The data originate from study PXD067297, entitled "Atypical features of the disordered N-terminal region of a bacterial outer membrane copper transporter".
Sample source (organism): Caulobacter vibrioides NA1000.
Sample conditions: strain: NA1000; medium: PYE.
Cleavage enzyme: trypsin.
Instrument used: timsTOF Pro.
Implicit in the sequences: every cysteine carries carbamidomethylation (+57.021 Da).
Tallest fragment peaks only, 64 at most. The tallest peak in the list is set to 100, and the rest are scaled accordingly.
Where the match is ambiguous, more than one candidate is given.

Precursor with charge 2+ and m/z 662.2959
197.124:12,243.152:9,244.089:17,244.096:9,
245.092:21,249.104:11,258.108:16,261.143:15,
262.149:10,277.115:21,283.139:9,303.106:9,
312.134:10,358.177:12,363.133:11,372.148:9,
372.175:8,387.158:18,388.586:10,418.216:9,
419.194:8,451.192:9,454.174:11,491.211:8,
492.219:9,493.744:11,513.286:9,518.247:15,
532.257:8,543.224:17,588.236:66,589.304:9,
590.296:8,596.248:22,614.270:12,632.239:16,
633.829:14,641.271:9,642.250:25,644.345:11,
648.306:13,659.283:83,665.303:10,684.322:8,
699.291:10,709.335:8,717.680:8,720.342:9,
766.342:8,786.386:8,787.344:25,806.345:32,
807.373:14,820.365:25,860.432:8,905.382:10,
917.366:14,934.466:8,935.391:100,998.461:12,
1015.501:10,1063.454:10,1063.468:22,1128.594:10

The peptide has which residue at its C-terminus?
E, that is, glutamate.

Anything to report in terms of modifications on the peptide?
No.

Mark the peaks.
* 261.143 = y2+
* 518.247 = y4+
* 665.303 = y5+
* 807.373 = y7+
* 244.096 = b2+
* 588.236 = b5+
* 659.283 = b6+
* 806.345 = b7+
* 935.391 = b8+
* 1063.454 = b9+
* 372.175 = y3-NH3+
* 1063.468 = y9-NH3+
* 641.271 = b6-H2O+
* 642.250 = b6-NH3+
* 917.366 = b8-H2O+
* 258.108 = int. EQ
* 277.115 = int. FE

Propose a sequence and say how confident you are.
DQICAAFEQLE
Confidence: 99%

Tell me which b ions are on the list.
b2, b5, b6, b7, b8 and b9.

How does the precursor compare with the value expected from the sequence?
Calc. m/z 662.2979, error -3.0 ppm.

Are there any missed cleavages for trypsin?
There are none.

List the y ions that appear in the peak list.
y2, y4, y5 and y7.